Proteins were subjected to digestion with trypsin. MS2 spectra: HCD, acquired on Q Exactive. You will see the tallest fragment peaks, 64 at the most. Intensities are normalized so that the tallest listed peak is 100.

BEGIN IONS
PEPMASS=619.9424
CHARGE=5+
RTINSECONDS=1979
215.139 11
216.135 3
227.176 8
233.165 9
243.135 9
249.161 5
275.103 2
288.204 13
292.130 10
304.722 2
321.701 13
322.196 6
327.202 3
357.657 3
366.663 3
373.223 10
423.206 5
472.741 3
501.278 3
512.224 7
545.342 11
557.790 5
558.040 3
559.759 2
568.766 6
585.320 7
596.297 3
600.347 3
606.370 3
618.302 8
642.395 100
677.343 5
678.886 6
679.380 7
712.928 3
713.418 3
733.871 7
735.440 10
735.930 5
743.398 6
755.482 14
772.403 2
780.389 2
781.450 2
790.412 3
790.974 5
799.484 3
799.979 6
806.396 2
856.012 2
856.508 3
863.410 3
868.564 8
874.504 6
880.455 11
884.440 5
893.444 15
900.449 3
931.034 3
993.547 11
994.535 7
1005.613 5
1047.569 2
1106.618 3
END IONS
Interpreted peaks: 215.139 -> int(TL) | 227.176 -> int(LI) | 275.103 -> b2-NH3 | 288.204 -> y2 | 292.130 -> b2 | 321.701 -> y6^2 | 512.224 -> b10^2 | 545.342 -> y5 | 559.759 -> b11-H2O^2 | 568.766 -> b11^2 | 618.302 -> b12^2 | 642.395 -> y6 | 755.482 -> y7 | 868.564 -> y8 | 874.504 -> y16^2 | 1005.613 -> y9
Top hit: YQGGHNAGHTLVIN[Deamidated]GEKTVLHLIPSGILR - likely
Neutral mass: 3094.676 Da